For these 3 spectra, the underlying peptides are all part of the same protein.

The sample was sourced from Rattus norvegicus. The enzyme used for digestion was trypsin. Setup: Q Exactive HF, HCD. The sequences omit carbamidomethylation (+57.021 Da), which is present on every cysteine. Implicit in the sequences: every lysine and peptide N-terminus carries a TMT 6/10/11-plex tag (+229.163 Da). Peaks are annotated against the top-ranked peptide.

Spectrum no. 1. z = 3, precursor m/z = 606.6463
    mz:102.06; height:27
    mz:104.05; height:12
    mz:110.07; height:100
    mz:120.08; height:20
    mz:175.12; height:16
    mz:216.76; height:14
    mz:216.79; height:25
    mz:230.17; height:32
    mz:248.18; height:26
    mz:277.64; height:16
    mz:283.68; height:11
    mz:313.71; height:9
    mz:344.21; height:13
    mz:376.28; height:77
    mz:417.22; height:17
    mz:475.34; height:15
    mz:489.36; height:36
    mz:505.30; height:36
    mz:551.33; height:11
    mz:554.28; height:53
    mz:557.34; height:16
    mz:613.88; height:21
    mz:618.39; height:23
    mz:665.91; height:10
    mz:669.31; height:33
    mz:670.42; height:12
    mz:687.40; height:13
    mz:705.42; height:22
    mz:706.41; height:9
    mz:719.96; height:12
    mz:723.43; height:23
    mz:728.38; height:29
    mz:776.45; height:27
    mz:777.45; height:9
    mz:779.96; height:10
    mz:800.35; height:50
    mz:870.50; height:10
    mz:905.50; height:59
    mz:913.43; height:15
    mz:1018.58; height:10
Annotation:
  102.06 E immonium
  104.05 M immonium
  110.07 H immonium
  120.08 F immonium
  175.12 y1
  230.17 intact tag
  277.64 y4++
  417.22 y3
  505.30 b2
  554.28 y4
  618.39 b3
  669.31 y5
  687.40 b4-H2O
  705.42 b4
  776.45 b5
  800.35 y6
  905.50 b6
  913.43 y7
  1018.58 b7
Interpretation: FQLSAEIMDHQNR - 99%

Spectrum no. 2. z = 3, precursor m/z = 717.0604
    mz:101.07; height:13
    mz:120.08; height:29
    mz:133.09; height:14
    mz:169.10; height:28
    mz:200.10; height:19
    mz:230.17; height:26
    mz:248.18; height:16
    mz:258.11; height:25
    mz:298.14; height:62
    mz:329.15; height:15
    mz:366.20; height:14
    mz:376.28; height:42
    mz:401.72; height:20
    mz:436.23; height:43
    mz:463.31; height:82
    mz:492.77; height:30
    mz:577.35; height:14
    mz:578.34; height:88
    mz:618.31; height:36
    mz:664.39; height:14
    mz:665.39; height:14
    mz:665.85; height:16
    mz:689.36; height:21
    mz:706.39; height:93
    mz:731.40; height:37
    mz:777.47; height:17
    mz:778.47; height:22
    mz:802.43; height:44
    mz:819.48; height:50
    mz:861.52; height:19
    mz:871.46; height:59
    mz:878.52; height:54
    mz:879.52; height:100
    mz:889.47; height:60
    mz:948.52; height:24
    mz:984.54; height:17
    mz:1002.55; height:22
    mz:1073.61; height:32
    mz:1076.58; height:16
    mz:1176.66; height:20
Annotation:
  101.07 Q immonium
  200.10 int AQ
  230.17 intact tag
  258.11 int QE
  329.15 int AQE
  376.28 y1
  463.31 y2
  578.34 y3
  618.31 b4
  689.36 y4-NH3
  706.39 y4
  731.40 b5
  802.43 b6
  819.48 y5
  871.46 b7-H2O
  889.47 b7
  948.52 y6
  984.54 b8-H2O
  1002.55 b8
  1076.58 y7
Interpretation: MEGALASLAQELQDSK - 99%

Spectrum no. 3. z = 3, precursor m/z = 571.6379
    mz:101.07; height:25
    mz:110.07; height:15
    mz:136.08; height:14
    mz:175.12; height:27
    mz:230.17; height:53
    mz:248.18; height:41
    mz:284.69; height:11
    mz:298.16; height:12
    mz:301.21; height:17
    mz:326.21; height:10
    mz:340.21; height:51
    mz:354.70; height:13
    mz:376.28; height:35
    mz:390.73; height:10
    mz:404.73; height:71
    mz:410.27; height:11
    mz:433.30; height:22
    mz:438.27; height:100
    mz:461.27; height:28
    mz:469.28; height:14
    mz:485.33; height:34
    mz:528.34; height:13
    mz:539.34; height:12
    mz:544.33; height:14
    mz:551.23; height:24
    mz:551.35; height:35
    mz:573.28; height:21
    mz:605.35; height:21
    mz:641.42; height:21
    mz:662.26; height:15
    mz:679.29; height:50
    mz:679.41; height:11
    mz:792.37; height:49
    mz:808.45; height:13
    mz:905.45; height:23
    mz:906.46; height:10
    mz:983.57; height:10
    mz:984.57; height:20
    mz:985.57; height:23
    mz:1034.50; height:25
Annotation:
  101.07 Q immonium
  110.07 H immonium
  175.12 y1
  230.17 intact tag
  301.21 b1
  340.21 b4++
  404.73 b5++
  410.27 a2
  438.27 b2
  461.27 b6++
  551.23 y4
  551.35 b3
  662.26 y5-NH3
  679.29 y5
  679.41 b4
  792.37 y6
  808.45 b5
  905.45 y7
  1034.50 y8
Interpretation: AHIQELLQCSER - 99%

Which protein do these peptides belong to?
FYVE and coiled-coil domain-containing protein 1 (Fyco1, D3Z9D2).

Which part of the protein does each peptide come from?
AHIQELLQCSER (813-824), MEGALASLAQELQDSK (895-910), FQLSAEIMDHQNR (978-990).

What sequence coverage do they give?
A total of 41 of 1451 residues (3%).